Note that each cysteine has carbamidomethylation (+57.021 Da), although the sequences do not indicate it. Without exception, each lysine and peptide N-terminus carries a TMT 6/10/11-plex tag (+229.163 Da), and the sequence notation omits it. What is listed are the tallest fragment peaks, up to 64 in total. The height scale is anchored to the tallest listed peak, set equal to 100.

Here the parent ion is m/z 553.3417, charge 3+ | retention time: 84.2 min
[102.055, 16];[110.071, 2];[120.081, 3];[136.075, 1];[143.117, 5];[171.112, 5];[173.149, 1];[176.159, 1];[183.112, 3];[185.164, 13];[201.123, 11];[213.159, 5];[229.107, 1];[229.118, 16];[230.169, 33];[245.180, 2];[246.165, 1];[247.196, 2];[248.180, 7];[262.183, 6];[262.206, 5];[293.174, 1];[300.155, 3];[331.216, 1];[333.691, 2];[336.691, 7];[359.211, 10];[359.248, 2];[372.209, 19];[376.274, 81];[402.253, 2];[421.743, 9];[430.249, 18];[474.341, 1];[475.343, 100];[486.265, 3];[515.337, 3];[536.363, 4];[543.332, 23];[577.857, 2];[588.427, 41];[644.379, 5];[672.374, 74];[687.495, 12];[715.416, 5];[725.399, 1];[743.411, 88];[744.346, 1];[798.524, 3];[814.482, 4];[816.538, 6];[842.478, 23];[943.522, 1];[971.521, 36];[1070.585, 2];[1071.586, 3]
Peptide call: EALEAVEVLVK
Reliability: 99%
PTMs: only the fixed ones | Chemical formula: C70[13C]8H134N14[15N]2O22 | Calculated mass: 1657.0068 Da | Mass error: -2.1 ppm | Share of listed intensity explained: 88% | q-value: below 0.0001 | Source protein: Cytoskeleton-associated protein 5 (Ckap5, A2AGT5) | Taxon: Mus musculus | Neutral mass: 1657.003 Da
Assignments:
- 102.055: immonium E
- 143.117: AV-CO internal
- 171.112: AV internal
- 185.164: VL-CO internal
- 201.123: VE-CO internal
- 213.159: VL internal
- 229.118: VE internal
- 230.169: cleaved tag
- 300.155: EAV internal
- 331.216: a1
- 359.211: b1
- 359.248: y1-NH3
- 376.274: y1
- 402.253: a2
- 430.249: b2
- 475.343: y2
- 515.337: a3
- 543.332: b3
- 588.427: y3
- 644.379: a4
- 672.374: b4
- 687.495: y4
- 715.416: a5
- 725.399: b5-H2O
- 743.411: b5
- 798.524: y5-H2O
- 814.482: a6
- 816.538: y5
- 842.478: b6
- 943.522: a7
- 971.521: b7
- 1070.585: b8
- 1071.586: b8 M+1

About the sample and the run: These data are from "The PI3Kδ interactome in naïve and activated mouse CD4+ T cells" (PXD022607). In terms of species, the sample is from Mus musculus. Sample conditions: material: CD4+ T cell blasts; extract: streptavidin affinity purification; mixed: p110δ-AviTag vs control pull-down, unstimulated vs TCR-stimulated. The protease here was trypsin. Peptides were fragmented with HCD and the spectra were recorded on Q Exactive Plus.